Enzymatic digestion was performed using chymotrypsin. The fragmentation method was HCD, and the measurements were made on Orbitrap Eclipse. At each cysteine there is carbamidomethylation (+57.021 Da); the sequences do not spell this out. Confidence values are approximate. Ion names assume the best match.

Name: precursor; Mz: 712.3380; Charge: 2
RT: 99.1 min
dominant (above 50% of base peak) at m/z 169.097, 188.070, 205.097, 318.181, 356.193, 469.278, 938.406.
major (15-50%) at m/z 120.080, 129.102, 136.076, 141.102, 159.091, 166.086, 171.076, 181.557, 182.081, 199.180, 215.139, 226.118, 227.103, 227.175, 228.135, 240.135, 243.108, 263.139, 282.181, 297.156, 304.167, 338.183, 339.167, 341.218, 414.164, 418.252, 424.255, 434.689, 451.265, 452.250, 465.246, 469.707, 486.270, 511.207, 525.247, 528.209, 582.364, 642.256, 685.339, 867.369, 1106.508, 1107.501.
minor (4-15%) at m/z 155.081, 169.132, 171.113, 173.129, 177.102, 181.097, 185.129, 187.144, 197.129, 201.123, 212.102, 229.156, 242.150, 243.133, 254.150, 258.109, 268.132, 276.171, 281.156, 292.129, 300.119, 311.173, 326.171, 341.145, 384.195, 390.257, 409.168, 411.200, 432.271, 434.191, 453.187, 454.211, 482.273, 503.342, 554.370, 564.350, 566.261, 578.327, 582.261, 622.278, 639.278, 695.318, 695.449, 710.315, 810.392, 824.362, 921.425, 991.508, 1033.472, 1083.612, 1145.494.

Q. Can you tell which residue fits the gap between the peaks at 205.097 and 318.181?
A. They sit 113.084 apart, and that matches leucine or isoleucine (L/I) (residue mass 113.084).

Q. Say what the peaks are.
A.
159.091 → imm(W)
205.097 → y1
212.102 → b2
318.181 → y2
414.164 → b4
486.270 → y4
511.207 → b5
642.256 → b6
867.369 → b8
938.406 → b9
1106.508 → b11

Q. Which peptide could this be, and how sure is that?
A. {"NPSDPMPQAPALW": 0.99}

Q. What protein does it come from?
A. Complement C4-A (C4A, P0C0L4), residues 1249 to 1261; the same sequence is also encoded elsewhere (other genes: 1).

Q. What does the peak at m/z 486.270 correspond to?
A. m/z 486.270 is due to y4, that is, the last 4 residues (PALW), charge 1+.